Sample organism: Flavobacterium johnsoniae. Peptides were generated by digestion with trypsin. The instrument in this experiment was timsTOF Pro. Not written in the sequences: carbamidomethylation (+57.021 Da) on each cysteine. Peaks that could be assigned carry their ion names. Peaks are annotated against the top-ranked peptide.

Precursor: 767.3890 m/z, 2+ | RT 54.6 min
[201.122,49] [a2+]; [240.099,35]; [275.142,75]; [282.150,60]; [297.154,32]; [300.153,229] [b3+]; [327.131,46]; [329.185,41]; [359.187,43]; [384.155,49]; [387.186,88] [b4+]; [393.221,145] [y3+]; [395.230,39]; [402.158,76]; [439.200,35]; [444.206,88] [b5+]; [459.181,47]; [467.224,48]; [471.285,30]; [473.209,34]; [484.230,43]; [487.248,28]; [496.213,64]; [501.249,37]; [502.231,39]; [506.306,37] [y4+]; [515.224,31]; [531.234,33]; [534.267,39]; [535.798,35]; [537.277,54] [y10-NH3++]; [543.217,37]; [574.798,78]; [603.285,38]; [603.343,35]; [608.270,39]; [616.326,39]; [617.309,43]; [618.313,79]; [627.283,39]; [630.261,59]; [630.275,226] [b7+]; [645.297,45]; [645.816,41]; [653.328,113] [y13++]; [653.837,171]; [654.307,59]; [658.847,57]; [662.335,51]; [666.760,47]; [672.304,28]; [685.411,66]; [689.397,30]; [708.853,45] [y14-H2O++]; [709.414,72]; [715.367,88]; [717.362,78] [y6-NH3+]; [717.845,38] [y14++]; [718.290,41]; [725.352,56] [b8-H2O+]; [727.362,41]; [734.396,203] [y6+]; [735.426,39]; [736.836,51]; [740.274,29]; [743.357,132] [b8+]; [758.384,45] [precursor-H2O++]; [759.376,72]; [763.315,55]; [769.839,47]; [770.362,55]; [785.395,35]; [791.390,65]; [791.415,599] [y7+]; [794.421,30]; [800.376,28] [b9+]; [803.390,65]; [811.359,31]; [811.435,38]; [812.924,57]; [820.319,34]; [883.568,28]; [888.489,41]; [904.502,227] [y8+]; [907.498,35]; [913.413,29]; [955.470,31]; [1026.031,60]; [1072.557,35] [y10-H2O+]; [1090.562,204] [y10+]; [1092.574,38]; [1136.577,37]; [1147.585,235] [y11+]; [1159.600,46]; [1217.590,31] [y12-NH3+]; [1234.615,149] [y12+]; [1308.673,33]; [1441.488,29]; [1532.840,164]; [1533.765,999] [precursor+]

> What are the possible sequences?
VEASGGEIGNNLFAR (99%)

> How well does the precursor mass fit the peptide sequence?
The calculated m/z is 767.3864, so the error is +3.3 ppm.

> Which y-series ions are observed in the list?
y3, y4, y6, y7, y8, y10, y11, y12, y13 and y14.